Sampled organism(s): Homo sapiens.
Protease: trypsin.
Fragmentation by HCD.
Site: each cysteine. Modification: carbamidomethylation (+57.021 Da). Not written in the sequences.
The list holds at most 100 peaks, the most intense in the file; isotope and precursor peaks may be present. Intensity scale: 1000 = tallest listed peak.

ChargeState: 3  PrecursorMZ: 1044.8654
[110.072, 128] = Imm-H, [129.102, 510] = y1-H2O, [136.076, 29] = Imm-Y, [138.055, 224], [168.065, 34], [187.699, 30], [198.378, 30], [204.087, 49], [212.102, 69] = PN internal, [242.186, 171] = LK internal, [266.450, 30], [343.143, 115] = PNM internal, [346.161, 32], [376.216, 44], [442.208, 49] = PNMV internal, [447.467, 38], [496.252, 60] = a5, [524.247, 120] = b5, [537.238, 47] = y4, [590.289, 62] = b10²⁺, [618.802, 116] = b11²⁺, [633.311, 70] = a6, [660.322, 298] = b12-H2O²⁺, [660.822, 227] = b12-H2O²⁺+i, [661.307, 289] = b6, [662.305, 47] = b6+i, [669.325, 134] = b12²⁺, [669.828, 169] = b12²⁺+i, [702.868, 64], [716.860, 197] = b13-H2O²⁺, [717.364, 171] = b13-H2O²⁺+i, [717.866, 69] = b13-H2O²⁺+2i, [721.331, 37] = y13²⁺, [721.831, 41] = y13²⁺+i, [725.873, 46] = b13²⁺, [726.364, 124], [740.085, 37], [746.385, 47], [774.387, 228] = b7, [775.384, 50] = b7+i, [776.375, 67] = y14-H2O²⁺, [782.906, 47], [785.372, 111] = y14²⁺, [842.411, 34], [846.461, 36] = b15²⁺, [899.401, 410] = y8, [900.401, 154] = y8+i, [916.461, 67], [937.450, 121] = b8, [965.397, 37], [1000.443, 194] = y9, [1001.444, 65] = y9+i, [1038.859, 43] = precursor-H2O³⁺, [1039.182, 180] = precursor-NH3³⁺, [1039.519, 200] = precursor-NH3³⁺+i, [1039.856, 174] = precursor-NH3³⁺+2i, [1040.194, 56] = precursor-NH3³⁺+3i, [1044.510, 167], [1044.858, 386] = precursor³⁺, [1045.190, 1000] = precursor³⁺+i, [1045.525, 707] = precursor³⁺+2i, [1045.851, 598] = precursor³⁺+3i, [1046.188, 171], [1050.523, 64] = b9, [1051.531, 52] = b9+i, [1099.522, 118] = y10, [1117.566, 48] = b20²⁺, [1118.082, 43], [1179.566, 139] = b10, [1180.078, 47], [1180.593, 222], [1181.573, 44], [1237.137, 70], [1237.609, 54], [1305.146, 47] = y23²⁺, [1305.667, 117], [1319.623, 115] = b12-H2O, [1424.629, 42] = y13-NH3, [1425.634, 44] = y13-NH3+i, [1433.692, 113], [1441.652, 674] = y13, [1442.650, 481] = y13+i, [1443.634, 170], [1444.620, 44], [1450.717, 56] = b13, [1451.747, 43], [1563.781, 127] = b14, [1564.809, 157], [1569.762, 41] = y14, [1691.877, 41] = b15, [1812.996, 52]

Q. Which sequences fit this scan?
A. ALSDHHIYLEGTLLKPNMVTPGHACTQ[+0.9840]K (firm, 99%)

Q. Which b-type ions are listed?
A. b5, b6, b7, b8, b9, b10, b11, b12, b13, b14, b15 and b20.

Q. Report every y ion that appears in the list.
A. y4, y8, y9, y10, y13, y14 and y23.

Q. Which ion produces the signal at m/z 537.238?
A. At m/z 537.238 the ion is y4, which denotes the last 4 residues (CTQK), charge 1+.

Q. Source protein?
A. Fructose-bisphosphate aldolase A (ALDOA, P04075), residues 216 to 243.